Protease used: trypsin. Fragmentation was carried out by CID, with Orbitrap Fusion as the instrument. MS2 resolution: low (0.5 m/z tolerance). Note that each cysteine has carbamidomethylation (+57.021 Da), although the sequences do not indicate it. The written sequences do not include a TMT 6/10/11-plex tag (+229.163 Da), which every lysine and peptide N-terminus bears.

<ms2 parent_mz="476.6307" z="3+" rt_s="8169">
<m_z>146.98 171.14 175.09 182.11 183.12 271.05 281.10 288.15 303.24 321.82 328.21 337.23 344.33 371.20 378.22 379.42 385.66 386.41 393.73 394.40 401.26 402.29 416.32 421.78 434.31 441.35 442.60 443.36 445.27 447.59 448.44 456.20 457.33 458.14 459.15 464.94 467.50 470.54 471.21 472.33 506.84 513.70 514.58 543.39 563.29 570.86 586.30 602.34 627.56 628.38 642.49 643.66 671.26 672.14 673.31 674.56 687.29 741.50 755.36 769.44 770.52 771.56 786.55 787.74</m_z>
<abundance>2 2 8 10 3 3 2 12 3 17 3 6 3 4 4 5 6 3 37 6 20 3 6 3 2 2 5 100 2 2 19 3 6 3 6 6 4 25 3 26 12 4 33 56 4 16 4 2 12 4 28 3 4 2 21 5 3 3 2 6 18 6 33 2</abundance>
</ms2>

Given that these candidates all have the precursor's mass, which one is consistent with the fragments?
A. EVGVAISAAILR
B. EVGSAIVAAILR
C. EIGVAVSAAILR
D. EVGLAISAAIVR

B: EVGSAIVAAILR. Matched ions (b and y): 7 for A, 14 for B, 6 for C and 4 for D.

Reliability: confident
Marked peaks: 175.09 = y1+; 288.15 = y2+; 321.82 = y6++; 378.22 = y7++; 393.73 = b6++; 401.26 = y3+; 402.29 = y3+ isotope; 443.36 = b7++; 448.44 = y9-H2O++; 457.33 = y9++; 472.33 = y4+; 514.58 = b9++; 543.39 = y5+; 570.86 = b10++; 602.34 = b4+; 627.56 = b11++; 642.49 = y6+; 643.66 = y6+ isotope; 673.31 = b5+; 786.55 = b6+; 787.74 = b6+ isotope